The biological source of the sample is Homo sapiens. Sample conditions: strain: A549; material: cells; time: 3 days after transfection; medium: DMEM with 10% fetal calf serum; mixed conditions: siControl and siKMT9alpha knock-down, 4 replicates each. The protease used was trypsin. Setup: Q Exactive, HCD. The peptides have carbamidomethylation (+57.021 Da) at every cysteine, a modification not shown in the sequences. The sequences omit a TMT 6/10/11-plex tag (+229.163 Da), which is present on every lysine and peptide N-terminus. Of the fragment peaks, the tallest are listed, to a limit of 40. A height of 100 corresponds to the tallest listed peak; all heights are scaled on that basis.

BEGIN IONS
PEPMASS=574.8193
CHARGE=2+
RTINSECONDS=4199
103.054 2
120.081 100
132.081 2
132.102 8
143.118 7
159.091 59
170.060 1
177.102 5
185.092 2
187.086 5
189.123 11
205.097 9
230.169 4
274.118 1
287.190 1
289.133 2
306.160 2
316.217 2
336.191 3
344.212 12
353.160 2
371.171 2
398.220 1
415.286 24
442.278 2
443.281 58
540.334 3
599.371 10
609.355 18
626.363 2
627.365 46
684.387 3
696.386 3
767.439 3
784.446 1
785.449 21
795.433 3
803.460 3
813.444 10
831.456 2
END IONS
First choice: GGVPSWFGL 0.99
Modifications: only the fixed ones; Molecular formula: C53[13C]4H82N11[15N]O13; Calculated monoisotopic mass: 1147.6229 Da; Mass error: +1.0 ppm; Matched intensity: 91%; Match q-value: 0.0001; Observed mass: 1147.624 Da; Order not shown by the fragments: none
Annotation: F immonium = 120.08, y1 = 132.10, W immonium = 159.09, internal FG-CO = 177.10, internal PS = 185.09, y2 = 189.12, internal FG = 205.10, whole tag = 230.17, internal SW = 274.12, b1 = 287.19, a2 = 316.22, y3 = 336.19, b2 = 344.21, internal PSW-H2O = 353.16, internal PSW = 371.17, a3 = 415.29, b3 = 443.28, b4 = 540.33, a5 = 599.37, b5-H2O = 609.36, b5 = 627.37, a6 = 785.45, b6-H2O = 795.43, b6 = 813.44